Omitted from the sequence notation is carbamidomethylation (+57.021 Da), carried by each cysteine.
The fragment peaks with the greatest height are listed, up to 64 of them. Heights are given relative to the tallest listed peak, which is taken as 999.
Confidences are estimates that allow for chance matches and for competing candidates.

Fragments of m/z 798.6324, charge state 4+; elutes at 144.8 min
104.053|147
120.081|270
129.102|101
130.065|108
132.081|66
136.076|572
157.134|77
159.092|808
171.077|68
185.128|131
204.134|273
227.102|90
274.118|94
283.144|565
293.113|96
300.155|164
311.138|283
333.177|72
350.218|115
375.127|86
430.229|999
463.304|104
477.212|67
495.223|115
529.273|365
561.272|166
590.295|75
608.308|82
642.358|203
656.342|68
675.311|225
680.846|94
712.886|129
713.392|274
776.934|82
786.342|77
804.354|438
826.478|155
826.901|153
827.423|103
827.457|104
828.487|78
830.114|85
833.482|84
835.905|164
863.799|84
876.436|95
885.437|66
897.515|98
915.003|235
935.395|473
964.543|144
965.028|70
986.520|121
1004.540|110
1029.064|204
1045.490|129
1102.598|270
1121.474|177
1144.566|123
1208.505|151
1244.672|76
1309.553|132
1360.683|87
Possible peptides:
  YFTTIGTLSGHTVYEVITSWMENMPEGK (prob. 90%)
Mass error: +0.4 ppm
Intensity explained: 61%
Organism: Mus musculus
Precursor neutral mass: 3190.500 Da
Order not shown by the fragments: Y1-F2, T3-E15, G27-K28
Peak assignments: {"y4+": 430.229, "imm. W": 159.092, "imm. Y": 136.076, "a2+": 283.144, "y8+": 935.395, "y7+": 804.354, "b2+": 311.138, "y2+": 204.134, "imm. F": 120.081, "y6+": 675.311, "y9+": 1121.474, "y5+": 561.272, "b15++": 835.905, "b15-H2O++": 826.901, "y10+": 1208.505, "imm. M": 104.053, "y11+": 1309.553, "b4-H2O+": 495.223, "y1-H2O+": 129.102, "YE internal": 293.113, "b16-H2O++": 876.436, "SW internal": 274.118, "b13-H2O++": 680.846, "PE internal": 227.102, "b13-H2O+": 1360.683, "b5-H2O+": 608.308, "y7-H2O+": 786.342, "y3+": 333.177, "b16++": 885.437}
Likely interfering peptide: ALDLGTFTGYSALALALALPEAGR/3 at m/z 797.77, with b2+ 185.128, b3+ 300.155, y5+ 529.273, y6+ 642.358, y7+ 713.392, y8+ 826.478, y9+ 897.515

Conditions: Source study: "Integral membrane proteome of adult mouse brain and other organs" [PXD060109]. Species of origin: Mus musculus. Experimental condition: genotype: wild type; material: kidney; extract: integral membrane fraction (carbonate-extracted); time: adult. Digestion was done with trypsin.